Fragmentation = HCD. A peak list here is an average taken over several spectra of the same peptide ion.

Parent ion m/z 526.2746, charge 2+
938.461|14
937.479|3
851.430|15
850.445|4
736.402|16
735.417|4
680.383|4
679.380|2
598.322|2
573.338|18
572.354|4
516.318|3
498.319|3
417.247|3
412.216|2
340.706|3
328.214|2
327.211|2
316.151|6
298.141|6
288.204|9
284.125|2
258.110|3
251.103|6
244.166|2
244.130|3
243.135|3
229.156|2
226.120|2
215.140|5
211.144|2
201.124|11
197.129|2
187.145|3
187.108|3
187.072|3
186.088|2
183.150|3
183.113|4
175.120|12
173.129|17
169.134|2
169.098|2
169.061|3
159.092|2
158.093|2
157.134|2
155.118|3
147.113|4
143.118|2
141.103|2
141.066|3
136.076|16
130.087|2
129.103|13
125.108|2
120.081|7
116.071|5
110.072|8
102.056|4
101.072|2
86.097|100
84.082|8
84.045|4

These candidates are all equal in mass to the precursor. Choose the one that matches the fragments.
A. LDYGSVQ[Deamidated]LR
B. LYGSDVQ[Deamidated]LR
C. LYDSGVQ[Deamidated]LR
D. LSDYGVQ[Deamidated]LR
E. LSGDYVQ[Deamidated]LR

Answer D: LSDYGVQ[Deamidated]LR. Counting the matched b and y ions gives 6 for A, 5 for B, 6 for C, 10 for D and 8 for E.

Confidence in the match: 99%
Annotated peaks: 86.097 is imm L/I | 136.076 is imm Y | 158.093 is y1-NH3 | 173.129 is a2 | 175.120 is y1 | 183.113 is b2-H2O | 201.124 is b2 | 215.140 is int(Q[Deamidated]L-CO) | 243.135 is int(Q[Deamidated]L) | 288.204 is y2 | 298.141 is b3-H2O | 316.151 is b3 | 417.247 is y3 | 516.318 is y4 | 573.338 is y5 | 736.402 is y6 | 851.430 is y7 | 938.461 is y8